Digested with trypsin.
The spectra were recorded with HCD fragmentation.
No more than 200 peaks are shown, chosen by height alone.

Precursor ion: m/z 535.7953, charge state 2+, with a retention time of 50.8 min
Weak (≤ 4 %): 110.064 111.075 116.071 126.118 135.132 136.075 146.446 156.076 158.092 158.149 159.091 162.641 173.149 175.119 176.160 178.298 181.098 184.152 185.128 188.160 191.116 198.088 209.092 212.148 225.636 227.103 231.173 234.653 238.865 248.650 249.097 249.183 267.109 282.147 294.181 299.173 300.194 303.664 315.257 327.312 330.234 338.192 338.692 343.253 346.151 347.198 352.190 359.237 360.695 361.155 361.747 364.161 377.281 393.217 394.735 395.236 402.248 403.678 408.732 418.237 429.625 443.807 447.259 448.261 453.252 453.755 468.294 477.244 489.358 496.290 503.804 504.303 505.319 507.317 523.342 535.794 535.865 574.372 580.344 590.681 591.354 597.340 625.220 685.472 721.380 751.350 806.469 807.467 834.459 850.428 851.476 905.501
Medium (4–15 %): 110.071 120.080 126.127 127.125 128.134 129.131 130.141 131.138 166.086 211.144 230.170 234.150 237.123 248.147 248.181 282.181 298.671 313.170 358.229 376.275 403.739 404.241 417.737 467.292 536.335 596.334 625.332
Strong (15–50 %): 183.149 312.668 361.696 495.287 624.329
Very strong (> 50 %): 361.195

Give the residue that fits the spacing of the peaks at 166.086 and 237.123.
Observed difference: 71.037. Matching residue: alanine (A). Residue mass: 71.037.

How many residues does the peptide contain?
The peptide is 7 residues long.

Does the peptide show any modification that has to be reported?
Yes, this peptide has a TMT 6/10/11-plex tag on the N-terminus.

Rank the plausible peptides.
[+229.1629]-QHEPLAF (0.98)

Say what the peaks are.
imm(H) at 110.071, imm(H) isotope at 111.075, imm(F) at 120.080, reporter ion at 126.118, reporter ion at 126.127, reporter ion at 127.125, reporter ion at 128.134, reporter ion at 129.131, reporter ion at 130.141, reporter ion at 131.138, y1 at 166.086, internal PL-28 at 183.149, internal PL-28 isotope at 184.152, internal LA at 185.128, internal EP-18 at 209.092, internal PL at 211.144, internal PL isotope at 212.148, internal EP at 227.103, intact tag at 230.170, intact tag isotope at 231.173, y2 at 237.123, internal HE-18 at 249.097, internal HE at 267.109, internal PLA at 282.181, a1 at 330.234, internal HEP-18 at 346.151, b4-18(2+) at 352.190, b1 at 358.229, b4(2+) at 361.195, b4(2+) isotope at 361.696, internal HEP at 364.161, b5-18(2+) at 408.732, b5(2+) at 417.737, b5(2+) isotope at 418.237, y4 at 447.259, y4 isotope at 448.261, b6(2+) at 453.252, b6(2+) isotope at 453.755, a2 at 467.292, a2 isotope at 468.294, internal HEPL at 477.244, b2 at 495.287, b2 isotope at 496.290, precursor(2+) at 535.794, a3 at 596.334, a3 isotope at 597.340, b3 at 624.329, b3 isotope at 625.332, b4 at 721.380, a5 at 806.469, a5 isotope at 807.467, b5 at 834.459, b6 at 905.501

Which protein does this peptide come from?
Protein FAM193A (Fam193a, Q8CGI1, Mus musculus), residues 1033 to 1039.

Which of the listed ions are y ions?
y1, y2 and y4.

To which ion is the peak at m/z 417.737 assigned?
The m/z 417.737 peak is b5(2+), meaning the first 5 residues (QHEPL), charge 2+.

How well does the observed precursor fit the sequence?
The theoretical value, m/z 535.7952, yields a relative error of +0.1 ppm.